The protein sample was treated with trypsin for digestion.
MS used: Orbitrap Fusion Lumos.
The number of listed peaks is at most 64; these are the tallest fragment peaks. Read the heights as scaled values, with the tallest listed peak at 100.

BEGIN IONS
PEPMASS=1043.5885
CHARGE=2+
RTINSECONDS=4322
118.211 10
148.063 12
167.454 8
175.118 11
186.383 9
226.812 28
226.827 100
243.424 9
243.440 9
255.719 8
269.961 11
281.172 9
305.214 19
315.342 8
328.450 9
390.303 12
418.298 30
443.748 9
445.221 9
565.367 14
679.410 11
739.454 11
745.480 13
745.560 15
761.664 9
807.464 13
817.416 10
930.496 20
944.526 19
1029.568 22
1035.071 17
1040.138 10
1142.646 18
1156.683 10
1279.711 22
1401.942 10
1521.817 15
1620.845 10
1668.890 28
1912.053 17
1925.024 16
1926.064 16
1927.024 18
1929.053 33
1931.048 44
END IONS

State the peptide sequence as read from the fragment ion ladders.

For the precursor at m/z 1043.5885 in charge state 2+, the neutral mass is 2085.162 Da.

The y series goes from the C-terminus, and its starting value is water plus a proton (19.018):
y1 175.118: +156.100 = R
y? 817.416: +642.298 = a gap of unknown composition
y? 930.496: +113.080 = L/I
y? 1029.568: +99.072 = V
y? 1142.646: +113.078 = L/I
y? 1279.711: +137.065 = H
y? 1521.817: +242.106 = possibly N + Q
y? 1668.890: +147.073 = F
Last y ion to MH+: 417.28 = L/I with the terminal +304.21

From the N-terminus, the b series, with one proton (1.007) as its origin:
b1 418.298: +417.291 = L/I with the terminal +304.21
b2 565.367: +147.069 = F
b? 679.410: +114.043 = perhaps N, or G + G
b? 807.464: +128.054 = Q
b? 944.526: +137.062 = H
b? 1156.683: +212.157 = possibly L/I + V
b? 1912.053: +755.370 = a gap of unknown composition
From the end of the b ladder to the whole peptide (MH+, less water): 156.11 = R

Sequence with mass gaps: (+304.21)-LF(114.043 Da)QHLVL(642.298 Da)R. Each L may be isoleucine.

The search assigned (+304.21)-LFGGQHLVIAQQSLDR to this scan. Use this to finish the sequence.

114.043 Da is GG, whose residues add up to 114.043.
642.298 Da is AQQSLD, whose residues add up to 642.297.
Peptide mass: 2085.166 Da (calculated).

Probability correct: 0.99
Identified fragments: 418.298 (b1) | 1668.890 (y15) | 1029.568 (y9) | 1279.711 (y11) | 930.496 (y8) | 305.214 (cleaved tag) | 944.526 (b6) | 1142.646 (y10) | 1035.071 (parent-NH3^2) | 1912.053 (b15) | 1521.817 (y14) | 565.367 (b2) | 807.464 (b5) | 390.303 (a1) | 679.410 (b4) | 175.118 (y1) | 817.416 (y7) | 1156.683 (b8)